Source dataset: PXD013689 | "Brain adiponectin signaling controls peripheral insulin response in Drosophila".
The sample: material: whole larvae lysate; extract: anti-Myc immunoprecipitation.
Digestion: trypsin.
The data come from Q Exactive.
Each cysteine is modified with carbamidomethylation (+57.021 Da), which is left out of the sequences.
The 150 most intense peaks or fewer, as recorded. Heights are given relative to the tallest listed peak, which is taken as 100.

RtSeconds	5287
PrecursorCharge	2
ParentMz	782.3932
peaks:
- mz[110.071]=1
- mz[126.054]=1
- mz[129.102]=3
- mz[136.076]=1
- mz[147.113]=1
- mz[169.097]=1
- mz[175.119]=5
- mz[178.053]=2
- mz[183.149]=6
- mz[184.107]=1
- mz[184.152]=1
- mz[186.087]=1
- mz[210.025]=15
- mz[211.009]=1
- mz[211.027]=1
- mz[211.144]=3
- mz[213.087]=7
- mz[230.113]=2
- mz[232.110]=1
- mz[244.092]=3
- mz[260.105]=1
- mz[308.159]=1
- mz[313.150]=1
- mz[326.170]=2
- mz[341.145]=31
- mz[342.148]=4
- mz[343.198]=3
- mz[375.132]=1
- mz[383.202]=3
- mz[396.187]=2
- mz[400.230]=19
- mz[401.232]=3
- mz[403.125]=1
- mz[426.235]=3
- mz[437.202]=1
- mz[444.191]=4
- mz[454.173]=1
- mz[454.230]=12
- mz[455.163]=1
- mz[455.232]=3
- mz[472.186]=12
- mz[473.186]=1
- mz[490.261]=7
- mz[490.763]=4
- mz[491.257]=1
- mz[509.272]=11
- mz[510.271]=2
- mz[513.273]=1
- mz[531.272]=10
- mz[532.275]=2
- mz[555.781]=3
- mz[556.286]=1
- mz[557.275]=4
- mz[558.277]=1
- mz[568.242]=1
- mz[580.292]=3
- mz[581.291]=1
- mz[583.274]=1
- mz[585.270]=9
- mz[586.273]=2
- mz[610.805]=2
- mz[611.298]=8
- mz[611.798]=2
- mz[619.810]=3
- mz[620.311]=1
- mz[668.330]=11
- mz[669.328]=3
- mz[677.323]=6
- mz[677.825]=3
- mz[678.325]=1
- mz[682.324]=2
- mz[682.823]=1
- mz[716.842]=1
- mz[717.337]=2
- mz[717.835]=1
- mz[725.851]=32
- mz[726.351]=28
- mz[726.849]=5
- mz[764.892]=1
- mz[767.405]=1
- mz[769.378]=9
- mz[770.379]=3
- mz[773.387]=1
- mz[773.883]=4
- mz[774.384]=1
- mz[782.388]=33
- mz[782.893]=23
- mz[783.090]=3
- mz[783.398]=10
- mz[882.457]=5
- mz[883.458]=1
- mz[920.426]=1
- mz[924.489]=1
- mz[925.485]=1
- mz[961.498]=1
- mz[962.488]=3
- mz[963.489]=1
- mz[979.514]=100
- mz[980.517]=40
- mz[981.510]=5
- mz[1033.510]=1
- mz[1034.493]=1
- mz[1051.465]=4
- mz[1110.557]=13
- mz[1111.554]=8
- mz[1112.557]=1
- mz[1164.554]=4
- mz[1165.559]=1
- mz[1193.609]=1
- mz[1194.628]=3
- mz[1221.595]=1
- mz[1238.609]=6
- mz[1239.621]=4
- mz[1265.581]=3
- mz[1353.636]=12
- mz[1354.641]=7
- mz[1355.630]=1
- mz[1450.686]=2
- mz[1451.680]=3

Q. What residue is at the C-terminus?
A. It is arginine (R).

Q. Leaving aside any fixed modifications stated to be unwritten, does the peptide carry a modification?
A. No modifications to list.

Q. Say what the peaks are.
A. 175.119 (y1 +R), 400.230 (y3 +PQ), 531.272 (y4 +M), 668.330 (y5 +H), 769.378 (y6 +T), 882.457 (y7 +L), 979.514 (y8 +P), 490.261 (y8++), 1110.557 (y9 +M), 555.781 (y9++), 1238.609 (y10 +Q), 619.810 (y10++), 1353.636 (y11 +D), 677.323 (y11++), 1450.686 (y12 +P), 725.851 (y12++), 211.144 (b2 +IP), 326.170 (b3 +D), 454.230 (b4 +Q), 585.270 (b5 +M), 682.324 (b6 +P), 1033.510 (b9 +LTH), 1164.554 (b10 +M), 383.202 (y3-NH3), 961.498 (y8-H2O), 962.488 (y8-NH3), 1221.595 (y10-NH3), 610.805 (y10-H2O++), 611.298 (y10-NH3++), 716.842 (y12-H2O++), 717.337 (y12-NH3++), 308.159 (b3-H2O), 437.202 (b4-NH3), 568.242 (b5-NH3), 183.149 (a2), 426.235 (a4), 557.275 (a5), 773.387 (prec-H2O++), 773.883 (prec-NH3++), 782.388 (prec++), 213.087 (int. PD), 232.110 (int. QM-CO), 244.092 (int. DQ), 260.105 (int. QM), 341.145 (int. PDQ), 375.132 (int. DQM), 472.186 (int. PDQM), 580.292 (int. PLTHM), 110.071 (imm H), 184.152 (a2 isotope), 342.148 (int. PDQ isotope), 401.232 (y3 isotope), 455.232 (b4 isotope), 473.186 (int. PDQM isotope), 490.763 (y8++ isotope), 532.275 (y4 isotope), 556.286 (y9++ isotope), 558.277 (a5 isotope), 581.291 (int. PLTHM isotope), 586.273 (b5 isotope), 611.798 (y10-NH3++ isotope), 620.311 (y10++ isotope), 669.328 (y5 isotope), 677.825 (y11++ isotope), 678.325 (y11++ 2nd isotope), 717.835 (y12-NH3++ isotope), 726.351 (y12++ isotope), 726.849 (y12++ 2nd isotope), 770.379 (y6 isotope), 774.384 (prec-NH3++ isotope), 782.893 (prec++ isotope), 783.398 (prec++ 2nd isotope), 883.458 (y7 isotope), 963.489 (y8-NH3 isotope), 980.517 (y8 isotope), 1111.554 (y9 isotope), 1112.557 (y9 2nd isotope), 1165.559 (b10 isotope), 1239.621 (y10 isotope), 1354.641 (y11 isotope), 1451.680 (y12 isotope)

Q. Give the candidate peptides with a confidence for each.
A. {"IPDQMPLTHMPQR": "99%"}

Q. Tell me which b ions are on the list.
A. b2, b3, b4, b5, b6, b9 and b10.

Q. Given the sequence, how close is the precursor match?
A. With a calculated m/z of 782.3922, the error comes to +1.3 ppm.